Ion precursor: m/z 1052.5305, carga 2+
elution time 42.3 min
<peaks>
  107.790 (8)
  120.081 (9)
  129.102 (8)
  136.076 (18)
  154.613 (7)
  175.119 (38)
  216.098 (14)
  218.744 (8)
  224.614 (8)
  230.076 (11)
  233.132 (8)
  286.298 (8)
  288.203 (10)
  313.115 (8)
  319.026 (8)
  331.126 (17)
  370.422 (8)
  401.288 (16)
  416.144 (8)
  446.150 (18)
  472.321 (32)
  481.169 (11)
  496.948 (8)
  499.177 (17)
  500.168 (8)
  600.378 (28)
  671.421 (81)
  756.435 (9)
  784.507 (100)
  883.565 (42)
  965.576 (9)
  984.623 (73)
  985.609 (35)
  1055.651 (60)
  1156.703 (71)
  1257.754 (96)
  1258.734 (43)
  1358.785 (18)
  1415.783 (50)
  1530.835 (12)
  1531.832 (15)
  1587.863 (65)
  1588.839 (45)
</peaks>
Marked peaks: y1 at 175.119, y2 at 288.203, y3 at 401.288, y4 at 472.321, y5 at 600.378, y6 at 671.421, y7 at 784.507, y8 at 883.565, y9 at 984.623, y10 at 1055.651, y11 at 1156.703, y12 at 1257.754, y13 at 1358.785, y15 at 1530.835, y16 at 1587.863, b2 at 216.098, b3 at 331.126, b4 at 446.150, b3-H2O at 313.115, b5-H2O at 499.177, b5-NH3 at 500.168, internal-ND at 230.076, internal-NDDA at 416.144, y15+i at 1531.832
Rank 1: TNDDAGDGTTTATVLAQALIR
Confidence: 0.99
Mods: none
Precursor mass error: +1.0 ppm
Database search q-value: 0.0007

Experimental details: Digested with trypsin. For these measurements the instrument was Q Exactive and fragmentation was done by HCD.